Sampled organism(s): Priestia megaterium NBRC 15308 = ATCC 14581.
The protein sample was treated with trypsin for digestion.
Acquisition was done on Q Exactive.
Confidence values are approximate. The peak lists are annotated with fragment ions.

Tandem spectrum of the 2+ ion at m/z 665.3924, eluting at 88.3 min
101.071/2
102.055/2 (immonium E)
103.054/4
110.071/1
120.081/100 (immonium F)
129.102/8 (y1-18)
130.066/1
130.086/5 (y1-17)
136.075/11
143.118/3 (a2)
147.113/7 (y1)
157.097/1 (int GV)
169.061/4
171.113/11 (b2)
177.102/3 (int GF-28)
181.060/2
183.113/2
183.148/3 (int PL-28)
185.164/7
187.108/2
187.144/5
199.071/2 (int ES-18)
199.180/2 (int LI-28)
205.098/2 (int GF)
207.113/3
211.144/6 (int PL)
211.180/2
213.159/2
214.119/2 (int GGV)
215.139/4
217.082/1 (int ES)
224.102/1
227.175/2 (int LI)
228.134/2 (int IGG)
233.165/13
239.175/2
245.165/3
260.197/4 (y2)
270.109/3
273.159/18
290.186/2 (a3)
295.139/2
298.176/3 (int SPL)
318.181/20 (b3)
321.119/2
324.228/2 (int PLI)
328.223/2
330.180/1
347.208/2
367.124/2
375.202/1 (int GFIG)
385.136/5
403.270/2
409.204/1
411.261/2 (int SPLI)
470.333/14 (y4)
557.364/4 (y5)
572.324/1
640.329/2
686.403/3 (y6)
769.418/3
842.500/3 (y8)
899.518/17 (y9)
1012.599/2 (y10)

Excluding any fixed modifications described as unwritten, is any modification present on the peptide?
No, none.

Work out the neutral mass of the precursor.
A neutral mass of 1328.770 Da follows from (m/z − 1.00728) × 2.

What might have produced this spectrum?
{"IGFIGGVESPLIK": 0.99}

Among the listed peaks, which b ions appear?
b2 and b3.

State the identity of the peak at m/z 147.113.
Peak m/z 147.113 -> y1: the last residue (K), charge 1+.